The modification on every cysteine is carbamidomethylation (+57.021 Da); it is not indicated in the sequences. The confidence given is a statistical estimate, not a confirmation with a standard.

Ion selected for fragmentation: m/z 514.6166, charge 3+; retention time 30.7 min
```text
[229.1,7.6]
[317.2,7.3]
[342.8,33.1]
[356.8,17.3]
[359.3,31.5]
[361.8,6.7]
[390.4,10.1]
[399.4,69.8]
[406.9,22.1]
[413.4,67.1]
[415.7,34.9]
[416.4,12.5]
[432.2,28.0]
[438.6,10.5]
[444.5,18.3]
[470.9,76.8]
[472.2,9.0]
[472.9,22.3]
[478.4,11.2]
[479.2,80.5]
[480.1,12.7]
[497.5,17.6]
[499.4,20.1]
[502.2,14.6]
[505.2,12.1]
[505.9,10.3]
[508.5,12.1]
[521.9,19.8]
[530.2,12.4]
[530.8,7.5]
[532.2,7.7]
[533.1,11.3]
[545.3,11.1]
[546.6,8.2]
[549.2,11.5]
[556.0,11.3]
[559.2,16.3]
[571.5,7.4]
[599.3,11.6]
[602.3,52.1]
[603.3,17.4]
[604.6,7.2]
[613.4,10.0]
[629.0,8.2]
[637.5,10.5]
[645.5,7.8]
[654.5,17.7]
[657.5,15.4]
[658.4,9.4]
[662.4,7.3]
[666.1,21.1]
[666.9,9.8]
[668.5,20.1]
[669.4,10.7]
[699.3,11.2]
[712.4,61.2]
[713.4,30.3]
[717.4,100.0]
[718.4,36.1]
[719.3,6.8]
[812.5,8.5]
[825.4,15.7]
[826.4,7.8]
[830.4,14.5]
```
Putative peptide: AYVHGAILDGLDLGK 99%
Molecular formula: C70H112N18O21
Calculated monoisotopic mass: 1540.8249 Da
Precursor error: +2.0 ppm
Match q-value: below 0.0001
Protein: Hydroxymethylpyrimidine/phosphomethylpyrimidine kinase (B2M23_09900, A0AAC9W396)
Location: 234-248
Organism: Eubacterium limosum
Measured neutral mass: 1540.828 Da
Assigned peaks: 317.2 = y3 | 432.2 = y4 | 545.3 = y5 | 602.3 = y6 | 717.4 = y7 | 359.3 = y7(2+) | 830.4 = y8 | 415.7 = y8(2+) | 654.5 = y13(2+) | 599.3 = b6 | 712.4 = b7 | 356.8 = b7(2+) | 825.4 = b8 | 413.4 = b8(2+) | 470.9 = b9(2+) | 556.0 = b11(2+) | 613.4 = b12(2+) | 645.5 = y13-18(2+) | 603.3 = y6+i | 713.4 = b7+i | 718.4 = y7+i | 826.4 = b8+i

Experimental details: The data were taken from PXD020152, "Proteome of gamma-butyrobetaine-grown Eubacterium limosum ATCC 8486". The sample was taken from Eubacterium limosum. Experimental condition: strain: ATCC 8486; genome: CP019962.1; material: cells; treatment: gamma-butyrobetaine as growth substrate; dose: 50 mM; medium: defined anaerobic low salt medium. Proteolysis was carried out with trypsin. Instrument of acquisition: Orbitrap Fusion. Fragment m/z values are accurate only to about 0.5.